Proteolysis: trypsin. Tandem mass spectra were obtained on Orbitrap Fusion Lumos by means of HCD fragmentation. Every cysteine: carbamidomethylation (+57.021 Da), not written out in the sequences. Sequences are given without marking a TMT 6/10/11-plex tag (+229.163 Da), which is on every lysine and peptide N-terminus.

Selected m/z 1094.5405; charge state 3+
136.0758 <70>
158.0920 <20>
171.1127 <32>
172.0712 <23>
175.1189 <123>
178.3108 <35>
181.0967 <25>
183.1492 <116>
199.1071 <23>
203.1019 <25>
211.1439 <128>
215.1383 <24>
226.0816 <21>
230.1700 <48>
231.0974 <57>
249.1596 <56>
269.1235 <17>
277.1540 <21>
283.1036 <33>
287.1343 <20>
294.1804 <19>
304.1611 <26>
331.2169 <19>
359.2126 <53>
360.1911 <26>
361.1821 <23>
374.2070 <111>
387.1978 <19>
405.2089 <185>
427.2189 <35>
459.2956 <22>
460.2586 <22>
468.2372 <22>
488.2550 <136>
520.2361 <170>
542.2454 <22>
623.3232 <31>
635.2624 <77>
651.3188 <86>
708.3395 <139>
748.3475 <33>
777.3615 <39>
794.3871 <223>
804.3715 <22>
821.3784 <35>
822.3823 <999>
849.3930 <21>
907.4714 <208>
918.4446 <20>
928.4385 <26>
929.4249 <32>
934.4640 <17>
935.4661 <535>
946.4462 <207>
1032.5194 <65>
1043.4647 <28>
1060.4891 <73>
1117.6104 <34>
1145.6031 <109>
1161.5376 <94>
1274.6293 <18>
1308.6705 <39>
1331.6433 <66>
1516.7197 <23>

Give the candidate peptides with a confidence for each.
EEYGNIPIYITENGQGLTNPTLDDTER
Certainty: 0.99

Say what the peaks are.
b5 = 822.3823, b6 = 935.4661, a5 = 794.3871, a6 = 907.4714, y8 = 946.4462, y3 = 405.2089, y4 = 520.2361, b4 = 708.3395, b2 = 488.2550, IP internal = 211.1439, y1 = 175.1189, IP-CO internal = 183.1492, PIY internal = 374.2070, b8 = 1145.6031, y10 = 1161.5376, b3 = 651.3188, y5 = 635.2624, y9 = 1060.4891, Y immonium = 136.0758, y12 = 1331.6433, b7 = 1032.5194, TE internal = 231.0974, IY-CO internal = 249.1596, b1 = 359.2126, whole tag = 230.1700, b9 = 1308.6705, PTLD internal = 427.2189, a8 = 1117.6104, y6 = 748.3475, GL internal = 171.1127, y8-NH3 = 929.4249, a3 = 623.3232, y9-NH3 = 1043.4647, y8-H2O = 928.4385, y2 = 304.1611, PT-H2O internal = 181.0967, TE-CO internal = 203.1019, IT internal = 215.1383, PT internal = 199.1071, y14 = 1516.7197, GN internal = 172.0712, a2 = 460.2586, PTLDD internal = 542.2454, b5-H2O = 804.3715, y7 = 849.3930, IY internal = 277.1540, y2-NH3 = 287.1343, b6-NH3 = 918.4446, y1-NH3 = 158.0920, y3-H2O = 387.1978, a1 = 331.2169, y11 = 1274.6293

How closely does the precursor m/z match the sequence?
theoretical_mz=1094.5386; error=+1.8 ppm.

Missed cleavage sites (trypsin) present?
Missed sites: 0.